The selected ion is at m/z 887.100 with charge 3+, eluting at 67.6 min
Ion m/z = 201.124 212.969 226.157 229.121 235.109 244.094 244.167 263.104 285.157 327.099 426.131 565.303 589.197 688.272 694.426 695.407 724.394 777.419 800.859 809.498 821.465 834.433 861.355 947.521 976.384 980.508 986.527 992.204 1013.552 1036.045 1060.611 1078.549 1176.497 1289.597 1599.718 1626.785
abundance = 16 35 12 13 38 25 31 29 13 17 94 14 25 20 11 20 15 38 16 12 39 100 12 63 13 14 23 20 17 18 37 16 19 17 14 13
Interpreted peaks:
244.167  y_2 +PK
777.419  y_7
834.433  y_8 +G
947.521  y_9 +L
1060.611  y_10 +L
821.465  y_15^2
986.527  y_18^2 +SQD
1036.045  y_19^2 +V
263.104  b_2 +DF
426.131  b_3 +M(+31.99)
589.197  b_4 +Y
688.272  b_5 +V
1599.718  b_13
226.157  y_2-18
235.109  a_2
244.094  internal QD
695.407  internal PKDQLL
First choice: DFM(+31.99)YVSQDPKDQLLLGPTYATPK [40%]
Neutral mass: 2658.278 Da

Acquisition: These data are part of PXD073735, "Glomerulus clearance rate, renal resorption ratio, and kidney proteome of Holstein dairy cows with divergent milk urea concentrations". Species sampled: Bos taurus. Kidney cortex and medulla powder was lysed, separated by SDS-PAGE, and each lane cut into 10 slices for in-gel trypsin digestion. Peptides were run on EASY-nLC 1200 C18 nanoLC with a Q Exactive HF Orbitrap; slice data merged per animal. Experimental condition: strain: German Holstein; material: kidney cortex and medulla; medium: total mixed ration, 15% crude protein. The digest was prepared with trypsin. The mass spectrometer used for acquisition was Q Exactive HF.